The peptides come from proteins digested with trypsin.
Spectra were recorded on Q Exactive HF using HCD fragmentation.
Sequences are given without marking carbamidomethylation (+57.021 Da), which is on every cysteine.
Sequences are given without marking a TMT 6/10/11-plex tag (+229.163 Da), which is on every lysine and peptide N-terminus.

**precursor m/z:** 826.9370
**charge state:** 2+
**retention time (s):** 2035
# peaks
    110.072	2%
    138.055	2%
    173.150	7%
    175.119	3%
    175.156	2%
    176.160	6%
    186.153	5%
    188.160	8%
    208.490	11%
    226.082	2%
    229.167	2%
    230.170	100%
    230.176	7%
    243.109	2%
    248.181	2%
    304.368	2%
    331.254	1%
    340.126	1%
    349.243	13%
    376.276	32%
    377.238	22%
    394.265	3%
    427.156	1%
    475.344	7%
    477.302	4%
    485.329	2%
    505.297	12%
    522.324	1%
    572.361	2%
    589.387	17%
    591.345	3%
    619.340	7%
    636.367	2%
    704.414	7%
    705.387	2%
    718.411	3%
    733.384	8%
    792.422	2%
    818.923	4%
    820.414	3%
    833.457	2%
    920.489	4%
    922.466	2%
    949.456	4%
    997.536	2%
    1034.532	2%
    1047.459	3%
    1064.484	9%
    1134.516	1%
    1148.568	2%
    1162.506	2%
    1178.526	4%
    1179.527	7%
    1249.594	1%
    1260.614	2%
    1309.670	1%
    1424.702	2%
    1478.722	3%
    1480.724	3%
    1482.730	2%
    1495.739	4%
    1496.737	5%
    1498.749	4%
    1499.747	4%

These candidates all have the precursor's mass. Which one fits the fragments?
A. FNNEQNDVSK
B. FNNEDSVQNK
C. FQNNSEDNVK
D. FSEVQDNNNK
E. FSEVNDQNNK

C, FQNNSEDNVK.

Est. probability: 99%
Peak identities: whole tag (230.170), internal-QN (243.109), a1+ (349.243), y1+ (376.276), b1+ (377.238), y2+ (475.344), a2+ (477.302), b2+ (505.297), y3-NH3+ (572.361), y3+ (589.387), a3+ (591.345), b3+ (619.340), y4+ (704.414), a4+ (705.387), b4+ (733.384), a5+ (792.422), b5+ (820.414), y5+ (833.457), y6+ (920.489), b6+ (949.456), y7+ (1034.532), b7-NH3+ (1047.459), b7+ (1064.484), y8+ (1148.568), b8+ (1178.526)